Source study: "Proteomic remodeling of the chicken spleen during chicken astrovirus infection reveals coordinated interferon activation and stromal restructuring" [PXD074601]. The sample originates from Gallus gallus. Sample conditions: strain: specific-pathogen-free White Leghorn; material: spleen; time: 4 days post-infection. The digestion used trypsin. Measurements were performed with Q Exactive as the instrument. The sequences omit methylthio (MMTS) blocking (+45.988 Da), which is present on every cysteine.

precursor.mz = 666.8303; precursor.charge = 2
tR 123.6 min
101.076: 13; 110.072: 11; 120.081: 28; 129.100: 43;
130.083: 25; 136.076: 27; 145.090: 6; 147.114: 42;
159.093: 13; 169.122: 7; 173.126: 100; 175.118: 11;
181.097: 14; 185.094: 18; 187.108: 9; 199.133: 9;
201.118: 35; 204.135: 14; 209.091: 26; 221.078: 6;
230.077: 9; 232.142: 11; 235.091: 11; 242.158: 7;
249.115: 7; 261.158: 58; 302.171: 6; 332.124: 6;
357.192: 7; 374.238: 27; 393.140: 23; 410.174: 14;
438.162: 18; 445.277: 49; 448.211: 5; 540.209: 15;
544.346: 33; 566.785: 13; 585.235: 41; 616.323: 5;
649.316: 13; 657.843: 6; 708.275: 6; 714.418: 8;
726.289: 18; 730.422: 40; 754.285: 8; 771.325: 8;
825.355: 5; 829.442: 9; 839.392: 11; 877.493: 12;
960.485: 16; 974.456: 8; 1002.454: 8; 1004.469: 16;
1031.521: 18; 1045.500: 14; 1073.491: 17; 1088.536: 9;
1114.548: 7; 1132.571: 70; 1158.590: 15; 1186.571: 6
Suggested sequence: EPDNFWVALGGK (confident)
Modifications: none
Calculated mass: 1331.6510 Da
Precursor error: -3.7 ppm
Share of listed intensity explained: 38%
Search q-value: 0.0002
Observed mass: 1331.646 Da
Fragment annotation: 261.158 y3 | 445.277 y5 | 147.114 y1 | 585.235 b5-H2O | 730.422 y7 | 544.346 y6 | 120.081 F immonium | 374.238 y4 | 209.091 b2-H2O | 438.162 b4-H2O | 204.135 y2 | 159.093 W immonium | 877.493 y8 | 187.108 y2-NH3 | 1088.536 y10-H2O | 771.325 b6-H2O | 357.192 internal WVA | 1186.571 b11